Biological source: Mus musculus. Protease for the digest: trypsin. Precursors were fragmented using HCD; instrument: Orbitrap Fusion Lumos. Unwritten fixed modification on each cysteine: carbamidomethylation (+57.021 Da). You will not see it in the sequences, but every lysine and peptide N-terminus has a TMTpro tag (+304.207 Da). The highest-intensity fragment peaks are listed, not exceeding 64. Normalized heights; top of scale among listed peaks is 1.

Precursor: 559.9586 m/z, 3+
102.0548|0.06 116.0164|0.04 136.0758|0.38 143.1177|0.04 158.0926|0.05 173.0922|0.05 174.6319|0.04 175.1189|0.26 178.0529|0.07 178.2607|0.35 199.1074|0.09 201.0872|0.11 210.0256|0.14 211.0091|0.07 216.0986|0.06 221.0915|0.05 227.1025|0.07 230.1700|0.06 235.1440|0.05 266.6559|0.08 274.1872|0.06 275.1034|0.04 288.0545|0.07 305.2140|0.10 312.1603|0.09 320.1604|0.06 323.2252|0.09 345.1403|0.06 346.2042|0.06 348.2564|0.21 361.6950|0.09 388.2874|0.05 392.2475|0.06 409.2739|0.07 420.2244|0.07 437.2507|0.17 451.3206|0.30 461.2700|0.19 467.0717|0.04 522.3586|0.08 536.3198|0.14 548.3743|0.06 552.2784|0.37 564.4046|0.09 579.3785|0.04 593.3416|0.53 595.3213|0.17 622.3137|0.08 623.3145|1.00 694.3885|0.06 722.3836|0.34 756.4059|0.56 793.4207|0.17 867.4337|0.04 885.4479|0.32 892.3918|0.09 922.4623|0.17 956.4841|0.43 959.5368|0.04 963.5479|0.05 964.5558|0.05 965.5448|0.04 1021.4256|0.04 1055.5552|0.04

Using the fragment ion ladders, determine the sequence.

The precursor ion (m/z 559.9586, charge 3+) has a neutral mass of 1676.854 Da.

The y series is read from the C-terminus and starts from water plus a proton (19.018):
y1 175.1189: +156.1011 = R
y2 274.1872: +99.0683 = V
y3 437.2507: +163.0635 = Y
y4 536.3198: +99.0691 = V
y5 593.3416: +57.0218 = G
y6 756.4059: +163.0643 = Y
y7 885.4479: +129.0420 = E
y8 956.4841: +71.0362 = A
y9 1055.5552: +99.0711 = V
From the final y ion to the full peptide (MH+): 622.31 = a gap of unknown composition

b ions, from the N-terminus, starting at a proton (1.007):
b1 392.2475: +391.2402 = S with the terminal +304.21
b2 552.2784: +160.0309 = C(+57.02)
b3 623.3145: +71.0361 = A
b4 722.3836: +99.0691 = V
b5 793.4207: +71.0371 = A
b6 922.4623: +129.0416 = E

SCAVAEYGVYVR, calculated mass 1676.852 Da, is the peptide that was matched.

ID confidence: 0.99
Assignments:
102.0548 immonium E
136.0758 immonium Y
158.0926 y1-NH3
173.0922 internal-AE-CO
175.1189 y1
201.0872 internal-AE
221.0915 internal-YG
274.1872 y2
305.2140 intact tag
320.1604 internal-YGV
392.2475 b1
420.2244 y3-NH3
437.2507 y3
536.3198 y4
552.2784 b2
593.3416 y5
595.3213 a3
623.3145 b3
694.3885 a4
722.3836 b4
756.4059 y6
793.4207 b5
867.4337 y7-H2O
885.4479 y7
922.4623 b6
956.4841 y8
1055.5552 y9